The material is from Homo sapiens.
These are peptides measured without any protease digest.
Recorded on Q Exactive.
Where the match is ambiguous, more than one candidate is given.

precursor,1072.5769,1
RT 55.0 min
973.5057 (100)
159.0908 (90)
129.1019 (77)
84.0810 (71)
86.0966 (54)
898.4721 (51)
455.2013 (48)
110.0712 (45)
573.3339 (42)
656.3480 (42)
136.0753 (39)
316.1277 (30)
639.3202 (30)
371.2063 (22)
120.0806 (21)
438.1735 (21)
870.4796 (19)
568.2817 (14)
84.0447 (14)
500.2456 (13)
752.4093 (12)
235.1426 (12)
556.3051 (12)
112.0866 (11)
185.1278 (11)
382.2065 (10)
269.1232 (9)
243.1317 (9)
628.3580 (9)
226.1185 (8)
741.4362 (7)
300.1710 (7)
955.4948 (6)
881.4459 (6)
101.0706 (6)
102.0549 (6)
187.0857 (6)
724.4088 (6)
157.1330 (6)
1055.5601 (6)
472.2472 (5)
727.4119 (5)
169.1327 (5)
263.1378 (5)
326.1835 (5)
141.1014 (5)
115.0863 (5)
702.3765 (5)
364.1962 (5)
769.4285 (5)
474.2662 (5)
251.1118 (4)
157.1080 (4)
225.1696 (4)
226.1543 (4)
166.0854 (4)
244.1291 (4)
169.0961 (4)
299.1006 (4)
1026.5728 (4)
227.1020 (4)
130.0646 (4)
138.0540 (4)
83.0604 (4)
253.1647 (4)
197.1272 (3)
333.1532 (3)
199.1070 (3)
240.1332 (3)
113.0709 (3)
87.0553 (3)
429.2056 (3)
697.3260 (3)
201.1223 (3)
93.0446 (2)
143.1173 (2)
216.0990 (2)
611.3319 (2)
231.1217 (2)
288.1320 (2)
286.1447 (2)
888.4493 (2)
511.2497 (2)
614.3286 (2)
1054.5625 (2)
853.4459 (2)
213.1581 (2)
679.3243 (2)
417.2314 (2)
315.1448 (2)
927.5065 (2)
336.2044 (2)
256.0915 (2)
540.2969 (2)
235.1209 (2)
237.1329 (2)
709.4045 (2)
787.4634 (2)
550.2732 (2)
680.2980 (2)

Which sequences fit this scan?
* ALWERIEGV, 99%

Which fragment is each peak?
84.0447 is Imm-E-18, 86.0966 is Imm-L/I, 102.0549 is Imm-E, 112.0866 is Imm-R-17, 157.1330 is a2, 159.0908 is Imm-W, 185.1278 is b2, 371.2063 is b3, 417.2314 is y4, 500.2456 is b4, 556.3051 is y5-17, 573.3339 is y5, 628.3580 is a5, 639.3202 is b5-17, 656.3480 is b5, 702.3765 is y6, 741.4362 is a6, 752.4093 is b6-17, 769.4285 is b6, 870.4796 is a7, 881.4459 is b7-17, 888.4493 is y7, 898.4721 is b7, 955.4948 is b8, 1054.5625 is prec-18, 1055.5601 is prec-17

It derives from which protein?
Caspase recruitment domain-containing protein 10 (CARD10, Q9BWT7), residues 26 to 34.

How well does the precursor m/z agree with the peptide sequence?
The m/z calculates to 1072.5786, so the error is -1.6 ppm.